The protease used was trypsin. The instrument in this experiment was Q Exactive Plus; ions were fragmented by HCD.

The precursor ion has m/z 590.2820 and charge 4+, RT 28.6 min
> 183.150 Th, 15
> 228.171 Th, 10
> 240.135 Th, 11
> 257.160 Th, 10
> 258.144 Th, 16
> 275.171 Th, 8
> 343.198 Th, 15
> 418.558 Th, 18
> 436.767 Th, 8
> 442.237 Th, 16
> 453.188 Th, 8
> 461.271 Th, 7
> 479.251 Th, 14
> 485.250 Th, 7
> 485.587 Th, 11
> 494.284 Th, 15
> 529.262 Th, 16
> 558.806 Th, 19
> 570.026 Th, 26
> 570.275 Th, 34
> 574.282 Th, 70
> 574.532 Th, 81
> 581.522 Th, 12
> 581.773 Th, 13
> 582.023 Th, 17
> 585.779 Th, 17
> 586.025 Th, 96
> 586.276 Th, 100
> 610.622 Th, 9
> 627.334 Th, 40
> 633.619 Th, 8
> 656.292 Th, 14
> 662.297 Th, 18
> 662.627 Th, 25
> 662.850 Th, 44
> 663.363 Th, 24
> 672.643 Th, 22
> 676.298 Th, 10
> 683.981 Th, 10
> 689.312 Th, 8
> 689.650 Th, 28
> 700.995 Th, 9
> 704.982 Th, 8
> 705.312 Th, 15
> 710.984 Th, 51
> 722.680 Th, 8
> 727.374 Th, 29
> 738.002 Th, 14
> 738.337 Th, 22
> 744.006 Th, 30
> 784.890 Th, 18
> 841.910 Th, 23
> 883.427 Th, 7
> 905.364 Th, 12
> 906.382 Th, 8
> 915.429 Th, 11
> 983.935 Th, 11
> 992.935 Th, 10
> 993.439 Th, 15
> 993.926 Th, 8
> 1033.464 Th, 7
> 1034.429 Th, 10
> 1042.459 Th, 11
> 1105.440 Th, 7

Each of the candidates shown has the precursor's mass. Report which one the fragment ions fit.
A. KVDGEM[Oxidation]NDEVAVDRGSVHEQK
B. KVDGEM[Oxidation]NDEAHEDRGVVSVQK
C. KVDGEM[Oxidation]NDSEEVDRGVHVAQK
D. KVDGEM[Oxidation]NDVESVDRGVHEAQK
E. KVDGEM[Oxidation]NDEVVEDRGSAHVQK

Candidate B. b and y ions that find a matching peak: 21 for A, 29 for B, 18 for C, 18 for D and 23 for E.

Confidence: high
Assignments: 275.171: y(2) | 461.271: y(4) | 436.767: y(8)++ | 494.284: y(9)++ | 558.806: y(10)++ | 627.334: y(11)++ | 418.558: y(11)+++ | 662.850: y(12)++ | 442.237: y(12)+++ | 727.374: y(13)++ | 485.250: y(13)+++ | 784.890: y(14)++ | 841.910: y(15)++ | 915.429: y(16)++ | 610.622: y(16)+++ | 672.643: y(18)+++ | 710.984: y(19)+++ | 744.006: y(20)+++ | 228.171: b(2) | 343.198: b(3) | 529.262: b(5) | 676.298: b(6) | 905.364: b(8) | 453.188: b(8)++ | 1105.440: b(10) | 992.935: b(18)++ | 662.297: b(18)+++ | 1042.459: b(19)++ | 738.002: b(20)+++ | 257.160: y(2)-H2O | 258.144: y(2)-NH3 | 883.427: y(16)-CH4SO++ | 983.935: b(18)-H2O++ | 1033.464: b(19)-H2O++ | 574.282: precursor-CH4SO++++ | 585.779: precursor-H2O++++ | 586.025: precursor-NH3++++ | 485.587: y(13)+++ isotope | 574.532: precursor-CH4SO++++ isotope | 586.276: precursor-NH3++++ isotope | 662.627: b(18)+++ isotope | 738.337: b(20)+++ isotope | 993.439: b(18)++ isotope